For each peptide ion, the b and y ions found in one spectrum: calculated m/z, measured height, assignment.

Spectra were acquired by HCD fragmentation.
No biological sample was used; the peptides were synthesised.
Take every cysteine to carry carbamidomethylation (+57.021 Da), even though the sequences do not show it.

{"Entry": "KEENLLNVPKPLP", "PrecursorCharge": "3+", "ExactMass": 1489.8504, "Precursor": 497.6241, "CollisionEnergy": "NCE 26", "peaks": [[116.0706,76,"y1"],[229.1547,13,"y2"],[276.1812,18,"y5++"],[307.6609,4,"b5++"],[326.2074,21,"y3"],[364.2029,12,"b6++"],[387.1874,2,"b3"],[421.2243,7,"b7++"],[454.3024,7,"y4"],[470.7585,8,"b8++"],[501.2303,11,"b4"],[551.3552,100,"y5"],[583.3324,2,"b10++"],[614.3144,70,"b5"],[631.8588,7,"b11++"],[650.4236,8,"y6"],[688.4008,18,"b12++"],[727.3985,24,"b6"],[764.4665,30,"y7"],[841.4414,44,"b7"],[940.5098,16,"b8"]]}

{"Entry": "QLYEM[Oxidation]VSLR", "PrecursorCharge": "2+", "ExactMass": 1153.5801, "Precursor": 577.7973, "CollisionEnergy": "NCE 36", "peaks": [[175.1190,59,"y1"],[242.1499,27,"b2"],[288.2030,22,"y2"],[375.2350,100,"y3"],[405.2133,10,"b3"],[457.2260,5,"y7++"],[474.3035,83,"y4"],[621.3389,63,"y5"],[750.3815,63,"y6"],[913.4448,71,"y7"],[1026.5288,7,"y8"]]}

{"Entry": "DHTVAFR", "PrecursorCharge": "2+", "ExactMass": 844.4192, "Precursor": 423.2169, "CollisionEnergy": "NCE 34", "peaks": [[175.1190,100,"y1"],[253.0931,62,"b2"],[322.1874,5,"y2"],[354.1408,7,"b3"],[365.7034,8,"y6++"],[393.2245,15,"y3"],[492.2929,26,"y4"],[593.3406,52,"y5"]]}

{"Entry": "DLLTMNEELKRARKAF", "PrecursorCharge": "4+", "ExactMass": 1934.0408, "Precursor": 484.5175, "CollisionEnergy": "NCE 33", "peaks": [[166.0863,25,"y1"],[183.1128,13,"y3++"],[229.1183,36,"b2"],[237.1234,4,"y2"],[342.2024,3,"b3"],[438.7800,1,"y7++"],[443.2500,2,"b4"],[454.5931,4,"y11+++"],[495.3220,7,"y8++"],[498.2733,12,"y12+++"],[531.9559,23,"y13+++"],[559.8433,13,"y9++"],[569.6505,14,"y14+++"],[592.3566,2,"y5"],[624.3646,18,"y10++"],[681.3860,100,"y11++"],[746.9063,89,"y12++"],[797.4301,56,"y13++"]]}

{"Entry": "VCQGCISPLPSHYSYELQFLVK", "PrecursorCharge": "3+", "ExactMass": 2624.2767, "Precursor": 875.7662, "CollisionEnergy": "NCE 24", "peaks": [[147.1128,5,"y1"],[246.1812,6,"y2"],[260.1064,96,"b2"],[359.2653,5,"y3"],[388.1649,23,"b3"],[445.1864,11,"b4"],[506.3337,5,"y4"],[605.2170,11,"b5"],[634.3923,2,"y5"],[668.8105,2,"b12++"],[713.8719,6,"y11++"],[718.3011,17,"b6"],[747.4763,5,"y6"],[750.3421,4,"b13++"],[757.3879,2,"y12++"],[805.3331,9,"b7"],[805.9143,65,"y13++"],[862.4564,6,"y14++"],[910.9827,64,"y15++"],[939.9111,2,"b16++"],[954.4987,100,"y16++"],[1011.0408,37,"y17++"],[1015.4700,10,"b9"],[1039.5823,5,"y8"],[1060.4824,1,"b18++"],[1091.0560,25,"y18++"],[1119.5668,98,"y19++"],[1126.6143,11,"y9"],[1183.5961,79,"y20++"],[1263.6115,5,"y21++"],[1289.6776,7,"y10"],[1610.8213,9,"y13"],[1820.9581,1,"y15"]]}

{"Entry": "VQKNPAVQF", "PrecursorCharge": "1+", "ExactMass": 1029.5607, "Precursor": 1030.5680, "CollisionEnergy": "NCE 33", "peaks": [[228.1343,48,"b2"],[294.1448,27,"y2"],[356.2292,15,"b3"],[470.2722,86,"b4"],[561.3031,100,"y5"],[638.3621,33,"b6"],[675.3461,10,"y6"],[737.4304,46,"b7"],[803.4410,19,"y7"],[865.4890,17,"b8"]]}

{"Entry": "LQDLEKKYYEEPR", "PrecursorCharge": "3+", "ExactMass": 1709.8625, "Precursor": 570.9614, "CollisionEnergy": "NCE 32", "peaks": [[175.1190,4,"y1"],[242.1499,30,"b2"],[272.1717,33,"y2"],[357.1768,11,"b3"],[401.2143,9,"y3"],[428.2504,1,"b7++"],[428.6954,1,"y6++"],[492.7429,7,"y7++"],[509.7820,3,"b8++"],[530.2569,18,"y4"],[556.7904,19,"y8++"],[599.3035,2,"b5"],[621.3117,9,"y9++"],[677.8537,19,"y10++"],[693.3203,31,"y5"],[720.3563,3,"b11++"],[735.3672,100,"y11++"],[799.3965,29,"y12++"],[855.4935,2,"b7"],[856.3835,40,"y6"],[984.4785,21,"y7"],[1112.5735,5,"y8"],[1241.6161,2,"y9"]]}